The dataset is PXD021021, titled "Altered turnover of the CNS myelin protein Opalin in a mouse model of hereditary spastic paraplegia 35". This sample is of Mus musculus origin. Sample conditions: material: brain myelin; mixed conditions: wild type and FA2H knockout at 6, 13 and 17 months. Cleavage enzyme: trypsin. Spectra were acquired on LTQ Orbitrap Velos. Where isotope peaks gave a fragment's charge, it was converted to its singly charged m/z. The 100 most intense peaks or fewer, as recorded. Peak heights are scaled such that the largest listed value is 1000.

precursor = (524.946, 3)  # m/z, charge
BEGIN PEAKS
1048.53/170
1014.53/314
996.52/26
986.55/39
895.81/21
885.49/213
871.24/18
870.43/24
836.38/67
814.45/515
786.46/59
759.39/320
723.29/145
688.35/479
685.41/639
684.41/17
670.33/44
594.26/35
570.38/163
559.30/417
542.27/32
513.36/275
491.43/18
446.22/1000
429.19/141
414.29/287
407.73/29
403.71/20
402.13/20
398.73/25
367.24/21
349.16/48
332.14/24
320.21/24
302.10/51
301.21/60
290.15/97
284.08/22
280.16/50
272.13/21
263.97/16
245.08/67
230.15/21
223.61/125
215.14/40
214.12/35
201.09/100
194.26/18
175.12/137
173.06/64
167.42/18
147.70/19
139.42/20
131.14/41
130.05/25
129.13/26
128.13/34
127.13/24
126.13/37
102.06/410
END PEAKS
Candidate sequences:
* [TMT6plex]-ALVGDEAELPC[Propionamide]R (0.99)
Monoisotopic mass: 1571.8180 Da | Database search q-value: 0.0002 | Observed mass: 1571.816 Da
Fragment annotation:
175.12 → y1+
349.16 → y2+
446.22 → y3+
223.61 → y3++
559.30 → y4+
280.16 → y4++
688.35 → y5+
759.39 → y6+
301.21 → b1+
414.29 → b2+
513.36 → b3+
570.38 → b4+
685.41 → b5+
814.45 → b6+
885.49 → b7+
1014.53 → b8+
332.14 → y2-NH3+
429.19 → y3-NH3+
670.33 → y5-H2O+
996.52 → b8-H2O+
786.46 → a6+
173.06 → int(GD)
201.09 → int(EA)
245.08 → int(DE)
272.13 → int(VGD)
102.06 → imm E
126.13 → tag reporter
127.13 → tag reporter
128.13 → tag reporter
129.13 → tag reporter
131.14 → tag reporter